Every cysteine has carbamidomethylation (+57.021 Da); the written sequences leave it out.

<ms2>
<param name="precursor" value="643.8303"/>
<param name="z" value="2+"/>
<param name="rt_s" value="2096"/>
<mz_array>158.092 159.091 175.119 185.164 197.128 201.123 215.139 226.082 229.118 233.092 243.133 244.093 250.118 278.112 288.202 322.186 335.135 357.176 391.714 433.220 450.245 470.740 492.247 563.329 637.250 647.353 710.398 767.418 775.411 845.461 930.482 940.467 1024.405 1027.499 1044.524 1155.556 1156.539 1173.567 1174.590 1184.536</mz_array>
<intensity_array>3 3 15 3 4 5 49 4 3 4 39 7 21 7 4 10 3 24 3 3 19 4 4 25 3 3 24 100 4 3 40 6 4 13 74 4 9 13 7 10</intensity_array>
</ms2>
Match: LENYGFIQFR, confident
Modified residues: none
Elemental formula: C61H87N15O16
Precursor error: +0.4 ppm
Backbone bonds with an ion: 9 of 9
Observed mass: 1285.646 Da
What each peak is:
m/z 158.092: y1-NH3
m/z 175.119: y1
m/z 215.139: a2
m/z 226.082: int(EN-H2O)
m/z 243.133: b2
m/z 244.093: int(EN)
m/z 250.118: int(NY-CO)
m/z 278.112: int(NY)
m/z 322.186: y2
m/z 335.135: int(NYG)
m/z 357.176: b3
m/z 433.220: y3-NH3
m/z 450.245: y3
m/z 563.329: y4
m/z 710.398: y5
m/z 767.418: y6
m/z 930.482: y7
m/z 1027.499: y8-NH3
m/z 1044.524: y8
m/z 1155.556: y9-H2O
m/z 1156.539: y9-NH3
m/z 1173.567: y9

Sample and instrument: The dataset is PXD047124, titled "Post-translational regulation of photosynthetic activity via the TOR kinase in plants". Sampled organism(s): Nicotiana benthamiana. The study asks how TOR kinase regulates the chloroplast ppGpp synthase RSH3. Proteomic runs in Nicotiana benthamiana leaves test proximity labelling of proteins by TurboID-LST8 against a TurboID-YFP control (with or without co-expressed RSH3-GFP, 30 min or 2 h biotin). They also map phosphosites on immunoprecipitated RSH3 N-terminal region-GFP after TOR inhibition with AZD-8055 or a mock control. Sample details: material: leaf; treatment: biotin labelling; time: 30 min; extract: streptavidin enrichment of biotinylated proteins. Digestion was done with trypsin. Spectra were recorded on Q Exactive using HCD fragmentation.